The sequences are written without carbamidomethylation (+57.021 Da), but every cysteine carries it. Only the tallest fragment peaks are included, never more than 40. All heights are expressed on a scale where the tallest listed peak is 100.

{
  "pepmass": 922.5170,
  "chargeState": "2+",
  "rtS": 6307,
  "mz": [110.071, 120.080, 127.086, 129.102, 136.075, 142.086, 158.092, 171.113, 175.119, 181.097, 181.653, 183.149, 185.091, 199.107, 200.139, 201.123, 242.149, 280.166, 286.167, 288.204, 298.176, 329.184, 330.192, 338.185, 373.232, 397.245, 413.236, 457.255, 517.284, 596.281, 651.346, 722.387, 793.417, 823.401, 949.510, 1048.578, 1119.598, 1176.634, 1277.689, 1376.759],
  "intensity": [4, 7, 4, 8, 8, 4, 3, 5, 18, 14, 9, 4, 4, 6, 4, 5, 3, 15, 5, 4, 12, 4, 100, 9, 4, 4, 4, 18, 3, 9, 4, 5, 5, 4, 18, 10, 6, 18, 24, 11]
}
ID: AVPTVVTGAVGVAAYEALR
How sure: 0.99
Formula: C83H138N22O25 | Theoretical neutral mass: 1843.0203 Da | Share of listed intensity explained: 43% | Bonds covered: 12 of 18 | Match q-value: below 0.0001 | From protein: Uncharacterized protein Rv0968 (Rv0968, P9WKL9) | Precursor neutral mass: 1843.019 Da | Residues whose order the peaks leave open: A1-V2, P3-V5, G11-V12, Y15-A17
Assigned peaks: 1277.689 is y13, 949.510 is y9, 1176.634 is y12, 175.119 is y1, 280.166 is int(VPT-H2O), 298.176 is int(VPT), 1376.759 is y14, 1048.578 is y10, 136.075 is imm(Y), 1119.598 is y11, 171.113 is b2, 793.417 is y7, 722.387 is y6, 329.184 is int(VTGA), 651.346 is y5, 397.245 is int(VPTV), 288.204 is y2, 242.149 is int(VAA), 158.092 is y1-NH3

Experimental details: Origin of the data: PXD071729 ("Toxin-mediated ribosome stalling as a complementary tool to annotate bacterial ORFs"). The sample derives from Mycobacterium tuberculosis H37Rv. Protease used: trypsin. Measured on Orbitrap Eclipse.